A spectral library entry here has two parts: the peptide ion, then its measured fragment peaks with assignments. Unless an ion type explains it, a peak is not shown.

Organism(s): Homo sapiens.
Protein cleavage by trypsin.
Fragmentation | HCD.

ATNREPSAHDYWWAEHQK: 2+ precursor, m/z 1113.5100
110.071	13	imm H
257.161	5	y(2)-H2O
258.144	10	y(2)-NH3
266.124	15	int HQ
275.170	12	y(2)
394.220	3	y(3)-H2O
412.230	42	y(3)
443.238	10	b(4)
523.263	3	y(4)-H2O
540.247	9	b(10)++
541.272	14	y(4)
544.284	5	a(5)
572.279	23	b(5)
612.308	22	y(5)
621.776	5	b(11)++
714.817	9	b(12)++
756.367	4	b(7)
798.387	22	y(6)
799.401	5	a(8)
807.855	5	b(13)++
827.397	13	b(8)
843.372	10	b(14)++
907.894	23	b(15)++
964.461	16	b(9)
967.922	5	b(16)-NH3++
976.428	35	b(16)++
984.456	11	y(7)
1031.948	11	b(17)-NH3++
1040.460	54	b(17)++
1079.487	67	b(10)
1104.508	50	precursor-H2O++
1105.000	100	precursor-NH3++
1147.527	39	y(8)
1242.549	12	b(11)
1262.560	4	y(9)
1399.636	5	y(10)
1400.628	9	a(12)
1428.626	22	b(12)
1586.702	4	a(13)
1587.719	4	a(13) iso1
1614.727	21	b(13)
1654.736	14	y(13)
1657.752	3	a(14)
1685.747	11	b(14)
1814.797	36	b(15)
Certainty: 99%